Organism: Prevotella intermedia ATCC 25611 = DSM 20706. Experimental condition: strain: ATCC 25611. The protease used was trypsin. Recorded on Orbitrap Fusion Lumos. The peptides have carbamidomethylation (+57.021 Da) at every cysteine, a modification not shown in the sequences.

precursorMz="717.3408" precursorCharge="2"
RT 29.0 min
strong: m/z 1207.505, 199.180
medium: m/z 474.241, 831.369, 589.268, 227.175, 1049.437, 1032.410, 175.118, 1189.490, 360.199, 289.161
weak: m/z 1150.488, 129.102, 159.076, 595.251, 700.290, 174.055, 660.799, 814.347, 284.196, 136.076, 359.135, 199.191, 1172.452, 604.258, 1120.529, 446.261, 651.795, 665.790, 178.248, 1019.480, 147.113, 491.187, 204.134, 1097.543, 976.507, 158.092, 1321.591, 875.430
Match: LIGTW(+31.99)NQDNANR, probability 0.90
Formula: C59H92N20O22
Calculated monoisotopic mass: 1432.6695 Da
Precursor mass error: -1.7 ppm
Share of listed intensity explained: 84%
Bond coverage: 10 of 11
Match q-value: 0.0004
Measured neutral mass: 1432.667 Da
Order taken from the database: N6-Q7
Ions assigned: 1207.505 [y10] | 199.180 [a2] | 474.241 [y4] | 831.369 [y7] | 589.268 [y5] | 227.175 [b2] | 1049.437 [y8] | 1032.410 [y8-NH3] | 175.118 [y1] | 1189.490 [y10-H2O] | 360.199 [y3] | 289.161 [y2] | 1150.488 [y9] | 159.076 [int. GT] | 595.251 [y10-H2O 2+] | 660.799 [y11 2+] | 814.347 [y7-NH3] | 284.196 [b3] | 604.258 [y10 2+] | 651.795 [y11-H2O 2+] | 491.187 [int. GTW(+31.99)N] | 158.092 [y1-NH3]